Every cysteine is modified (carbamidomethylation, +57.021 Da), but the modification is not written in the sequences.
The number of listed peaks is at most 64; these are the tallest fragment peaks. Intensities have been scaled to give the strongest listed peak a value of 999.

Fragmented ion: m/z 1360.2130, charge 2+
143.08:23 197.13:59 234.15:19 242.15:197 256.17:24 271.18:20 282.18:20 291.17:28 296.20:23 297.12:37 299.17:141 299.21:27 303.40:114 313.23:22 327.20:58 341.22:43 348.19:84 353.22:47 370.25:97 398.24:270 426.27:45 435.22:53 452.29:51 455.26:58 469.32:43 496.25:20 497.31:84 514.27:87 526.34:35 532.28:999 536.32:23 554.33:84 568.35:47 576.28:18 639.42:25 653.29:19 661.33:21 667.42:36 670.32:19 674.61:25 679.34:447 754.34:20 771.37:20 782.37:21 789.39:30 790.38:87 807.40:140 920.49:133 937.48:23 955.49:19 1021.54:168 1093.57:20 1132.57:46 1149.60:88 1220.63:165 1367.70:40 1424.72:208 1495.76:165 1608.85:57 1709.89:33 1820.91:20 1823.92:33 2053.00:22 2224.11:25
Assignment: AAVVGVGIDNNTLAGFAQTLQFPSGGSK, secure, 99%
Modifications: none
Molecular formula: C120H191N33O39
Calculated mass: 2718.3977 Da
Bond coverage: 24 of 27
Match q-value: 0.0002
From protein: AT02348p (UQCR-C2, Q9VV75)
Residues: 209-236
Protein's organism: Drosophila melanogaster
Explained peaks:
b2	143.08
y2	234.15
b3	242.15
int. VVG	256.17
y3	291.17
a4	313.23
int. AVVG	327.20
b4	341.22
y4	348.19
a5	370.25
b5	398.24
y5	435.22
a6	469.32
b6	497.31
y6-18	514.27
a7	526.34
y6	532.28
b7-18	536.32
b7	554.33
a8	639.42
y7-18	661.33
b8	667.42
y7	679.34
y8-18	789.39
y8-17	790.38
y8	807.40
y9	920.49
y10	1021.54
b12-18	1093.57
y11-17	1132.57
y11	1149.60
y12	1220.63
y13	1367.70
y14	1424.72
y15	1495.76
y16	1608.85
y17	1709.89
y18	1823.92
y20	2053.00

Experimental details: The biological material was derived from Drosophila melanogaster. The proteins had been digested by trypsin. Precursor fragmentation: HCD.